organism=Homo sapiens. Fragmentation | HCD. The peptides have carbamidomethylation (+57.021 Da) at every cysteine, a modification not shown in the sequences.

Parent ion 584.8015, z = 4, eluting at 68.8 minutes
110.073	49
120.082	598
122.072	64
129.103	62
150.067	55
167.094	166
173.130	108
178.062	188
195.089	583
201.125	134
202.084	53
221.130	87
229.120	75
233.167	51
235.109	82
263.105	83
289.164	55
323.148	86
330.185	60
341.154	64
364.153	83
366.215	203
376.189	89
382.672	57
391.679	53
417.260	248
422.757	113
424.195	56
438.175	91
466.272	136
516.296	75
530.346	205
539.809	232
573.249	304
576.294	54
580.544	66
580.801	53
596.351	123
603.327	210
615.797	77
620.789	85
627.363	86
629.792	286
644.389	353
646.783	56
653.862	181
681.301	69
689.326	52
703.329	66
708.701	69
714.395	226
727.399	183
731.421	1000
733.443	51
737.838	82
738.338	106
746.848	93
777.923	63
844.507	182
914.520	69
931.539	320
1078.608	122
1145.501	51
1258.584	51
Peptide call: GHQDKDTTFDLFSISNINRK
P(correct): 0.99
Also possible: n/a
PTMs: none
Explained intensity: 86%
Bonds covered: 15 of 19
Source protein: Thrombospondin-2 (THBS2, P35442)
Location: 19-38
Measured neutral mass: 2335.177 Da
Ion assignments:
110.07 immonium H
120.08 immonium F
129.10 y1-H2O
167.09 a2
173.13 SI-CO internal
195.09 b2
201.13 SI internal
202.08 SN internal
229.12 DL internal
235.11 FS internal
263.11 FD internal
323.15 b3
341.15 b6²⁺
364.15 TFD internal
366.22 y6²⁺
376.19 FDL internal
382.67 b7-H2O²⁺
391.68 b7²⁺
417.26 y3
422.76 y7²⁺
438.18 b4
466.27 y8²⁺
530.35 y4
539.81 y9²⁺
573.25 b10²⁺
580.54 precursor-NH3⁴⁺
596.35 y10²⁺
620.79 b11-H2O²⁺
627.36 y5-NH3
629.79 b11²⁺
644.39 y5
653.86 y11²⁺
681.30 b6
703.33 b12²⁺
714.40 y6-NH3
727.40 y12²⁺
731.42 y6
737.84 b13-H2O²⁺
738.34 b13-NH3²⁺
746.85 b13²⁺
777.92 y13²⁺
844.51 y7
914.52 y8-NH3
931.54 y8
1078.61 y9
1145.50 b10
1258.58 b11